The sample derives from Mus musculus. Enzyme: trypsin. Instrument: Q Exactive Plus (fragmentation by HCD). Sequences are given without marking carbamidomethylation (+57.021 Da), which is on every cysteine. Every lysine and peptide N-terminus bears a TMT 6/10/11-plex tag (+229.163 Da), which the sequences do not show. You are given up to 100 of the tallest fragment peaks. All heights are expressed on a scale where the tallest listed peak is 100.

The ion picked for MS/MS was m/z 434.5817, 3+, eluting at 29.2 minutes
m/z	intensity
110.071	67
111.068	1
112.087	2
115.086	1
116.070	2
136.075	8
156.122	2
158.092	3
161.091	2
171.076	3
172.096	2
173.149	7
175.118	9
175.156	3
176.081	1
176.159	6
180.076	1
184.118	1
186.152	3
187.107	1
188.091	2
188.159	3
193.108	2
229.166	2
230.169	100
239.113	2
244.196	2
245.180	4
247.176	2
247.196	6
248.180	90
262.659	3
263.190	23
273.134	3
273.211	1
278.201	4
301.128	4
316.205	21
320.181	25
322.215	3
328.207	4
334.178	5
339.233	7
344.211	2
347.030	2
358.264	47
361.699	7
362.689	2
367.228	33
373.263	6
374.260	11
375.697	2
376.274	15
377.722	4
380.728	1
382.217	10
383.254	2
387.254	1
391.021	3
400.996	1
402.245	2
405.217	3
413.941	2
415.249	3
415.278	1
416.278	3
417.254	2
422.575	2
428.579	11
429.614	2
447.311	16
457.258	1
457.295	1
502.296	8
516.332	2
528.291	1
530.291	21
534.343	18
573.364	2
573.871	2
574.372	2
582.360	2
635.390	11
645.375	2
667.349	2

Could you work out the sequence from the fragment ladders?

With m/z 434.5817 and charge 3+, the precursor has a neutral mass of 1300.723 Da.

y ladder as read from the C-terminus, with water plus a proton (19.018) as the base:
y1 376.274: +357.256 = K(+229.16)
y2 447.311: +71.037 = A
y3 534.343: +87.032 = S
y4 635.390: +101.047 = T
Taking the last y ion from MH+ leaves 666.34 = a gap of unknown composition

b ions: N-terminus first, starting mass one proton (1.007):
b1 367.228: +366.221 = H with the terminal +229.16
b2 530.291: +163.063 = Y
b3 667.349: +137.058 = H

The peptide matched here is HYHTSAK; its mass is calculated as 1300.729 Da.

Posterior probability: 0.99
Peaks accounted for: H immonium 110.071, Y immonium 136.075, b1(2+) 184.118, whole tag 230.169, b3(2+) 334.178, a1 339.233, y1-18 358.264, b1 367.228, b4-18(2+) 375.697, y1 376.274, y5-18(2+) 377.722, precursor-18(3+) 428.579, y2 447.311, a2 502.296, y3-18 516.332, b2 530.291, y3 534.343, y4 635.390, b3 667.349